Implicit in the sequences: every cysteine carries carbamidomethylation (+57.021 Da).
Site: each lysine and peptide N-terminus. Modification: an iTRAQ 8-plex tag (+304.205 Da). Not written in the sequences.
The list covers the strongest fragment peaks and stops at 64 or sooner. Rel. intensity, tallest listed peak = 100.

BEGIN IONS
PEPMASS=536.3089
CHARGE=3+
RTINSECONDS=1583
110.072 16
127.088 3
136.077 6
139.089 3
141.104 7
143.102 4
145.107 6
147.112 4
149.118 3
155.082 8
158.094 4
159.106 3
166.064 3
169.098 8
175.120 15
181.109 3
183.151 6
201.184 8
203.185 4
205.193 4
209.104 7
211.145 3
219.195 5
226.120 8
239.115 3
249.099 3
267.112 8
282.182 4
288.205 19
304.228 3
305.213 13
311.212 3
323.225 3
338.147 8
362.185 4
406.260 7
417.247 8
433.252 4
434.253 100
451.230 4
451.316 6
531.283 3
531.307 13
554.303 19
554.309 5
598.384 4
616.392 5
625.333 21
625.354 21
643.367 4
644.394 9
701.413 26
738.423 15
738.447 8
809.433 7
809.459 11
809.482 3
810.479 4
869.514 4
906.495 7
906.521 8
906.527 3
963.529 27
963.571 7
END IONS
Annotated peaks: 175.12 (y1+ +R), 288.21 (y2+ +L), 417.25 (y3+ +E), 554.30 (y4+ +H), 625.33 (y5+ +A), 738.42 (y6+ +L), 809.46 (y7+ +A), 906.52 (y8+ +P), 963.53 (y9+ +G), 434.25 (b1+ +E), 531.31 (b2+ +P), 644.39 (b3+ +L), 701.41 (b4+ +G), 869.51 (b6+ +PA), 158.09 (y1-NH3+), 406.26 (a1+), 616.39 (a3+), 127.09 (internal GP-CO), 155.08 (internal GP), 169.10 (internal PA), 181.11 (internal AH-CO), 209.10 (internal AH), 211.15 (internal PL), 226.12 (internal GPA), 282.18 (internal PAL), 338.15 (internal AHE), 451.23 (internal LAHE), 110.07 (imm. H), 305.21 (cleaved tag)
Likeliest peptide: EPLGPALAHELR (0.99)
Elemental formula: C65[13C]7H119N20[15N]O20; Monoisotopic mass: 1605.9145 Da; Intensity explained: 69%; Bonds covered: 11 of 11; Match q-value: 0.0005; Organism: Felis catus; Neutral mass: 1605.905 Da

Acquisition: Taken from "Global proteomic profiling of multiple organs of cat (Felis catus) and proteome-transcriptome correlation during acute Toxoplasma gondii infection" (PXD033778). Origin (species): Felis catus. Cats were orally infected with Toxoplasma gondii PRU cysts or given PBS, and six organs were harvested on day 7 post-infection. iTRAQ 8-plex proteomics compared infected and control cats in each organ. Experimental condition: time: 7 days post-infection. Protein digestion was performed with trypsin. For these measurements the instrument was TripleTOF 5600.